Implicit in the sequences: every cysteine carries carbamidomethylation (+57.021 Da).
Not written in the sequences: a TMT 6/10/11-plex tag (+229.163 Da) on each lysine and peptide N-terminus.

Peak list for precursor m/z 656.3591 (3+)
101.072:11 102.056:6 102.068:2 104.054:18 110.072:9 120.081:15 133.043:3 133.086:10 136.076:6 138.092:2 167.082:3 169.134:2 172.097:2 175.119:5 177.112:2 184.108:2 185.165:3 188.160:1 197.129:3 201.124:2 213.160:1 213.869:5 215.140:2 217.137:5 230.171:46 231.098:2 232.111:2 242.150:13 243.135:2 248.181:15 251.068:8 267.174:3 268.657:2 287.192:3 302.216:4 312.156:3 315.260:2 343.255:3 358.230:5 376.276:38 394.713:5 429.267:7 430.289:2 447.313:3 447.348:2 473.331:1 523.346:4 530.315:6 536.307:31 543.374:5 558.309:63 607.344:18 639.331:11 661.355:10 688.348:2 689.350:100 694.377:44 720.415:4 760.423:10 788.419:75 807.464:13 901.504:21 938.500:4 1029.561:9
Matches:
1) GAAEMVLQMISACK (confidence 99%)
Formula: C78[13C]8H149N19[15N]2O24S3
Monoisotopic mass: 1966.0456 Da
Precursor mass error: +5.0 ppm
Matched intensity: 78%
Bond coverage: 13 of 13
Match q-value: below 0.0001
From protein: Ryanodine receptor 1 (Ryr1, E9PZQ0)
Species: Mus musculus
Observed mass: 1966.055 Da
Order not fixed by the main ion series: none
Peak labels: 376.276 [y1], 536.307 [y2], 268.657 [y2(2+)], 607.344 [y3], 694.377 [y4], 807.464 [y5], 938.500 [y6], 287.192 [b1], 358.230 [b2], 429.267 [b3], 558.309 [b4], 689.350 [b5], 788.419 [b6], 901.504 [b7], 1029.561 [b8], 530.315 [a4], 661.355 [a5], 760.423 [a6], 185.165 [VL-CO internal], 201.124 [IS internal], 213.160 [VL internal], 242.150 [LQ internal], 101.072 [Imm-Q], 102.056 [Imm-E], 104.054 [Imm-M], 133.043 [Imm-C(cam)], 230.171 [tag ion]

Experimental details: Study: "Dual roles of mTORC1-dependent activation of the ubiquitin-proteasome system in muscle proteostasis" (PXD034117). Taxon: Mus musculus. Experimental condition: material: skeletal muscle. The proteins were cleaved with trypsin. Analysis was carried out on Q Exactive HF.